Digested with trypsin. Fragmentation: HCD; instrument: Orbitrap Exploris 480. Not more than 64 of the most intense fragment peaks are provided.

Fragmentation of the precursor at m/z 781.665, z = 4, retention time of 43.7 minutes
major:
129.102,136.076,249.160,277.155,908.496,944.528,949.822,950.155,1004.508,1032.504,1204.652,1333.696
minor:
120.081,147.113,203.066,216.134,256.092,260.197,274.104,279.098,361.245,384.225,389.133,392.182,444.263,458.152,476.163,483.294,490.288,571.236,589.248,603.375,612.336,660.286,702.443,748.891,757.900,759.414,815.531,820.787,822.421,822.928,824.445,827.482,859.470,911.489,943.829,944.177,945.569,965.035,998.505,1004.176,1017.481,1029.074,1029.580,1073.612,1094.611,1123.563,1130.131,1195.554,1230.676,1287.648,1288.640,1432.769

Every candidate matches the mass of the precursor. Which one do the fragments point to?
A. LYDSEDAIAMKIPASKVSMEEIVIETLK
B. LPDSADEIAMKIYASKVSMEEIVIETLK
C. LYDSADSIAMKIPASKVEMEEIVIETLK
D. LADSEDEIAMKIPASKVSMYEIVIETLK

Chosen: C (LYDSADSIAMKIPASKVEMEEIVIETLK). Match counts for b and y ions: 14 for A, 10 for B, 23 for C and 8 for D.

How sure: 99%
Explained peaks: 129.102 (y1-H2O), 136.076 (imm Y), 147.113 (y1), 203.066 (internal-DS), 216.134 (internal-SK), 249.160 (a2), 256.092 (internal-DSA-H2O), 260.197 (y2), 274.104 (internal-DSA), 277.155 (b2), 279.098 (internal-YD), 361.245 (y3), 384.225 (internal-PASK), 389.133 (internal-DSAD), 392.182 (b3), 444.263 (internal-IAMK), 483.294 (internal-PASKV), 490.288 (y4), 603.375 (y5), 612.336 (internal-PASKVE), 702.443 (y6), 815.531 (y7), 824.445 (y14^2+), 908.496 (y16^2+), 911.489 (y25^3+), 949.822 (y26^3+), 950.155 (y26^3+ iso1), 965.035 (y17^2+), 1004.176 (y27^3+), 1004.508 (y27^3+ iso1), 1029.074 (y18^2+), 1029.580 (y18^2+ iso1), 1073.612 (y9), 1094.611 (y19^2+), 1130.131 (y20^2+), 1195.554 (b11), 1204.652 (y10), 1333.696 (y11), 1432.769 (y12)